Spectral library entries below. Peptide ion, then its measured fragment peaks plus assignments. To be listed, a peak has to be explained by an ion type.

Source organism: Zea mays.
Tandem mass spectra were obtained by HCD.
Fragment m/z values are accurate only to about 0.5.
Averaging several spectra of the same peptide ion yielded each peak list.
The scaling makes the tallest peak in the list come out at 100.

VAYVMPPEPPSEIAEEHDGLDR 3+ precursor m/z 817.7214
<pre>
• {136.00, 17} imm(Y)
• {171.15, 4} b2
• {175.22, 6} y1
• {334.23, 24} b3
• {405.36, 6} a4
• {433.32, 7} b4
• {460.36, 13} y4
• {461.34, 3} y4 isotope
• {575.37, 3} y5
• {630.19, 14} y17^3
• {712.49, 4} y6
• {734.61, 7} y13^2
• {783.18, 54} y14^2
• {841.48, 3} y7
• {847.58, 3} y15^2
• {896.22, 7} y16^2
• {944.72, 100} y17^2
• {970.53, 3} y8
• {1041.55, 4} y9
• {1154.58, 3} y10
• {1176.65, 2} y21^2
• {1467.75, 3} y13
• {1468.70, 2} y13 isotope
• {1564.85, 11} y14
• {1565.85, 6} y14 isotope
• {1790.91, 2} y16
</pre>
Confidence in the match: confident, 99%